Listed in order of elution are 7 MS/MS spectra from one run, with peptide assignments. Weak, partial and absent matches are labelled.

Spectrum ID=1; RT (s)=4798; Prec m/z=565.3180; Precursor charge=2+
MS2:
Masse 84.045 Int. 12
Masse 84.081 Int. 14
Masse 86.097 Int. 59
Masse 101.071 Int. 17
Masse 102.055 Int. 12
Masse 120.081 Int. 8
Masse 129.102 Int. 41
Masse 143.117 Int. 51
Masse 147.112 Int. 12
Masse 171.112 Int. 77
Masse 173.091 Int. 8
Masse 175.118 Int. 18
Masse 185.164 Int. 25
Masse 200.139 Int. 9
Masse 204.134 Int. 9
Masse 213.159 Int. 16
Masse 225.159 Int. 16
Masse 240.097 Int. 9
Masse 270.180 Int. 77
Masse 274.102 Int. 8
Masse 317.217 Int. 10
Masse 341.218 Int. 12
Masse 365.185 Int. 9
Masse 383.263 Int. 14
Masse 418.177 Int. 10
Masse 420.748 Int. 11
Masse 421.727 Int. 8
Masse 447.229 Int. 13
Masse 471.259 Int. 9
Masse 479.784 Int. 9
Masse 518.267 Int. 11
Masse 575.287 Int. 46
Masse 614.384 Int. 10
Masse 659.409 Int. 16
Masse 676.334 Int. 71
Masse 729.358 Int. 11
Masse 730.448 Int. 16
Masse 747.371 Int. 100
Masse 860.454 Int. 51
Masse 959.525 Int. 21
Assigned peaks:
y1	175.118
y4	447.229
y5	518.267
y6	575.287
y7	676.334
y8	747.371
y9	860.454
y10	959.525
b2	171.112
b3	270.180
b4	383.263
y8-H2O	729.358
y8-H2O++	365.185
y9-H2O++	421.727
y10-H2O++	471.259
a2	143.117
internal-AT	173.091
internal-VI-CO	185.164
internal-VI	213.159
Imm-L/I	86.097
Top candidate: AVVIATGASANR
Confidence: 0.99
Alternative assignments: none
Modifications: none; Monoisotopic mass: 1128.6251 Da; Explained intensity: 73%; Cleavages seen: 8 of 11; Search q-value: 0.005

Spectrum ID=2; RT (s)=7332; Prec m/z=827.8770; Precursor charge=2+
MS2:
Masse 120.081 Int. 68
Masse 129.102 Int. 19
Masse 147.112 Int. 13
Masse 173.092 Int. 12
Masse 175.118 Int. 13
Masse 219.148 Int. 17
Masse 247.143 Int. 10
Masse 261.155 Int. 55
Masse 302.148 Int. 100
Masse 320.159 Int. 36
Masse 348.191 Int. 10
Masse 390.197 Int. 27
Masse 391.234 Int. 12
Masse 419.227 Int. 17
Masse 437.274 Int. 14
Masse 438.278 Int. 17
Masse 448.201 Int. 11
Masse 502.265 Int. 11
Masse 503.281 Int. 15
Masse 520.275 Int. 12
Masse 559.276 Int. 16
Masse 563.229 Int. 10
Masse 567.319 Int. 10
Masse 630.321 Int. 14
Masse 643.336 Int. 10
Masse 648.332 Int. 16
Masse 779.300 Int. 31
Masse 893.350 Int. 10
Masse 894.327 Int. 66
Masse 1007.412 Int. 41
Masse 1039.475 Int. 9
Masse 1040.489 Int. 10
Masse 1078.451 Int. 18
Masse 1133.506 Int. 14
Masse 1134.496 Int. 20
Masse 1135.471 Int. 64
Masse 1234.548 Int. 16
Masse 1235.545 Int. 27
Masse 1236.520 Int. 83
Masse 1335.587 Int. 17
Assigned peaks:
y1	147.112
y4	448.201
y5	563.229
y7	779.300
y8	894.327
y9	1007.412
y10	1078.451
y11	1135.471
y12	1236.520
y13	1335.587
b2	173.092
b3	320.159
b4	419.227
b5	520.275
b7	648.332
y1-H2O	129.102
b3-H2O	302.148
b5-H2O	502.265
b7-H2O	630.321
a4	391.234
internal-FV-CO	219.148
internal-FV	247.143
internal-TFV	348.191
Imm-F	120.081
Top candidate: ATFVTGAIN[Deamidated]SEDDADK
Confidence: 0.99
Alternative assignments: none
Modifications: deamidation on N9; Monoisotopic mass: 1653.7370 Da; Explained intensity: 71%; Cleavages seen: 11 of 15; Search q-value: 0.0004

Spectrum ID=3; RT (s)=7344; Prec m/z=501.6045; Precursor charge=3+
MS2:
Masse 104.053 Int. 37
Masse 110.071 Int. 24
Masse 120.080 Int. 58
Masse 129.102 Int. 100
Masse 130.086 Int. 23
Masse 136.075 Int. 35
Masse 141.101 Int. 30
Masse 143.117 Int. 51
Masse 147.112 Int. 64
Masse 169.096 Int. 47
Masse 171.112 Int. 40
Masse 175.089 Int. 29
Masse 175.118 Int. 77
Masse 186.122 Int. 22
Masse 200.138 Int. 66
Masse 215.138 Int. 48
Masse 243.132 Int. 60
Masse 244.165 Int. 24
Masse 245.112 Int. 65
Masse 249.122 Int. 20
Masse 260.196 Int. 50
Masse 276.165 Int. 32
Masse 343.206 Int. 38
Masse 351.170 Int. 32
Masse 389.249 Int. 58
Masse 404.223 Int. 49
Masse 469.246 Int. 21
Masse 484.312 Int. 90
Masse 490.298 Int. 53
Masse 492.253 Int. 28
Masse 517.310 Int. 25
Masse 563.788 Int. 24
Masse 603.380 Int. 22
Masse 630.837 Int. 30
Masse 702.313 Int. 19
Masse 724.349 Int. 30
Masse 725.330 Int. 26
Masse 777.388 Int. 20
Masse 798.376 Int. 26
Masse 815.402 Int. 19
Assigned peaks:
y1	175.118
y4	404.223
y5	517.310
y7	777.388
y11++	630.837
b2	243.132
a2	215.138
Imm-M	104.053
Top candidate: LENAK[Carbamidomethyl]LEMLGTAR
Confidence: 0.35
Alternative assignments: something unlisted (0.65)

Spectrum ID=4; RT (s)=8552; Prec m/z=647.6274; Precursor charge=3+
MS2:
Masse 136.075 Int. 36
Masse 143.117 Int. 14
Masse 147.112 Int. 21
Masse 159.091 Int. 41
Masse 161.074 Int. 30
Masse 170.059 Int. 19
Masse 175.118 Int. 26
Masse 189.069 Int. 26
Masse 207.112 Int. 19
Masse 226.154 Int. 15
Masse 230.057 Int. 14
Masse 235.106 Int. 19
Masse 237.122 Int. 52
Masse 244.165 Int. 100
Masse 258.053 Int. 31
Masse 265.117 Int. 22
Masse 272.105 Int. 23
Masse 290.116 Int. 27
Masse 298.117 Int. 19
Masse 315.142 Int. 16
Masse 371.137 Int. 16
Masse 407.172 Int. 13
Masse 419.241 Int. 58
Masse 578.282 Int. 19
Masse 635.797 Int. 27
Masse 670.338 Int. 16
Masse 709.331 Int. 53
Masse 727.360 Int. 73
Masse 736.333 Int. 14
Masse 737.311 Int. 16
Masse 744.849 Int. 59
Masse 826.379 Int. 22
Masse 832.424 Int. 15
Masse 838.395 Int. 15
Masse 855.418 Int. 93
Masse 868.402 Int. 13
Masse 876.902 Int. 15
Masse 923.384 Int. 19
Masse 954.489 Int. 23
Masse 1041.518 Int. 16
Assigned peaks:
y1	147.112
y2	244.165
b2	315.142
y2-H2O	226.154
y15-H2O++	868.402
b2-NH3	298.117
Imm-W	159.091
Top candidate: WQQAWEDQGAFHPDPK at M+1
Confidence: 0.50
Alternative assignments: something unlisted (0.50)

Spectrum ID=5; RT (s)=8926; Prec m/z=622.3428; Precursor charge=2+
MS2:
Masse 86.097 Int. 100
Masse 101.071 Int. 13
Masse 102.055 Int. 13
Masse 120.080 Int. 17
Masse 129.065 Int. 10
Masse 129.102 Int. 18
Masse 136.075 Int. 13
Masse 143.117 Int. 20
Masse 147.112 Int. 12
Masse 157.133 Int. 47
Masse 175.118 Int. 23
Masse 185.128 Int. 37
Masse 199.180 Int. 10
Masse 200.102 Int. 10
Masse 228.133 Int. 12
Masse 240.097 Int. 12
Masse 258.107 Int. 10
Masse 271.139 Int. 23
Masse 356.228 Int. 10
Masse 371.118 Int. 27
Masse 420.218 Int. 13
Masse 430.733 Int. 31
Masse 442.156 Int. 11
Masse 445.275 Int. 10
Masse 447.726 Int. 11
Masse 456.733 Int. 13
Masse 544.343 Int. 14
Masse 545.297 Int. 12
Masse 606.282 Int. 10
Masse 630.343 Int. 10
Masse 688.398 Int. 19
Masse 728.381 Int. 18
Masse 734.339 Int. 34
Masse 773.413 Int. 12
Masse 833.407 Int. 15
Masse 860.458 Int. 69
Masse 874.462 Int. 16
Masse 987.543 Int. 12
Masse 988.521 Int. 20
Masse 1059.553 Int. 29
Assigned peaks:
y1	175.118
y7	860.458
y7++	430.733
y9	988.521
y10	1059.553
b2	185.128
a2	157.133
internal-AG	129.065
internal-AGA	200.102
internal-QE-H2O	240.097
internal-QE	258.107
Imm-L/I	86.097
Imm-Q	101.071
Imm-E	102.055
Imm-F	120.080
Top candidate: AIAGAPLQEAFR
Confidence: 0.70
Alternative assignments: something unlisted (0.30)

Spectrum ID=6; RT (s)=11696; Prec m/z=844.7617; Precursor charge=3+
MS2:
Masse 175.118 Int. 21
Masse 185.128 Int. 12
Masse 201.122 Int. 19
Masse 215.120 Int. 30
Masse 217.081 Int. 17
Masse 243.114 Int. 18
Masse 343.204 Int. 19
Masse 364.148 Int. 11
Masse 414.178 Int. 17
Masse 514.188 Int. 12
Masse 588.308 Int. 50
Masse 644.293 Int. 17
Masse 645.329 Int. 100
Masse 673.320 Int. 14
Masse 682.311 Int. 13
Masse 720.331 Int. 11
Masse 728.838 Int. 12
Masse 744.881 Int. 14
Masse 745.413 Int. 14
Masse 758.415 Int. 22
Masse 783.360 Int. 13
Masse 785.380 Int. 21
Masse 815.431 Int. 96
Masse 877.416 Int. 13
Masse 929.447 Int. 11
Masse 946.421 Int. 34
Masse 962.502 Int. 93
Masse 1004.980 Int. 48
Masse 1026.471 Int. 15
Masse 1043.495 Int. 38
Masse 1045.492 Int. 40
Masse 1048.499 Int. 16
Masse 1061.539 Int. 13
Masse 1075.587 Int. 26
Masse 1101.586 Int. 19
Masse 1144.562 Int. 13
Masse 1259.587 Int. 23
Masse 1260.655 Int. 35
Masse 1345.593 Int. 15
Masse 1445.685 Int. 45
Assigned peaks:
y1	175.118
y5	588.308
y6	645.329
y7	758.415
y8	815.431
y9	962.502
y10	1075.587
y12	1260.655
y14++	744.881
b8	929.447
b9	1043.495
b13++	728.838
b14++	785.380
b9-NH3	1026.471
b13-NH3++	720.331
a2	201.122
internal-DT	217.081
internal-PMGQ	414.178
Top candidate: IDTEKDINNPMGQLFGLGPSTQR at M+1
Confidence: 0.90
Alternative assignments: none
Modifications: none; Monoisotopic mass: 2530.2486 Da; Explained intensity: 58%; Cleavages seen: 10 of 22; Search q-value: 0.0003

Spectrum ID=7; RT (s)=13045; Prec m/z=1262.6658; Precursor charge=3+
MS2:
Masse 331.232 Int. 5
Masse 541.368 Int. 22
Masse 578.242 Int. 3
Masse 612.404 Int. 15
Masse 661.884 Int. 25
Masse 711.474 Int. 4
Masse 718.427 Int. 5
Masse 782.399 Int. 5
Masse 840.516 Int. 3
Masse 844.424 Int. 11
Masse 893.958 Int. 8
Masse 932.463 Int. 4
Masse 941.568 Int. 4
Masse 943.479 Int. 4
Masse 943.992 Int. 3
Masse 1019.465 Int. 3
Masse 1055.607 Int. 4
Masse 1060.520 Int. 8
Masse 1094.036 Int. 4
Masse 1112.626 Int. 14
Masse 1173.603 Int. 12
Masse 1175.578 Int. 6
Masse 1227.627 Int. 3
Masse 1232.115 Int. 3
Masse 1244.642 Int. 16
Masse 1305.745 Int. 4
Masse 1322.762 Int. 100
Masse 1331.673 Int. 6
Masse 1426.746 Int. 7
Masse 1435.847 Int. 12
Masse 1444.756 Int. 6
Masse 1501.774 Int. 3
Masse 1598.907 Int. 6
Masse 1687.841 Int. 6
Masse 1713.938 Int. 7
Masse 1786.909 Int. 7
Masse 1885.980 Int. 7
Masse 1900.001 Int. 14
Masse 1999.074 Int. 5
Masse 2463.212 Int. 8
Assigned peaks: none made
Top candidate: unknown

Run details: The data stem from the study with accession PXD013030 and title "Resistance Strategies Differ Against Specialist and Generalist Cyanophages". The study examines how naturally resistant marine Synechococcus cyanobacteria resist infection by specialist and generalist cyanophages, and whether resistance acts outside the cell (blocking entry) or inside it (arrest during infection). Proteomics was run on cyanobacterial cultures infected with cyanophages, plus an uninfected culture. Sample details: organism: Synechococcus; treatment: cyanophage infection. Proteolysis was carried out with trypsin. Acquisition: HCD on Q Exactive.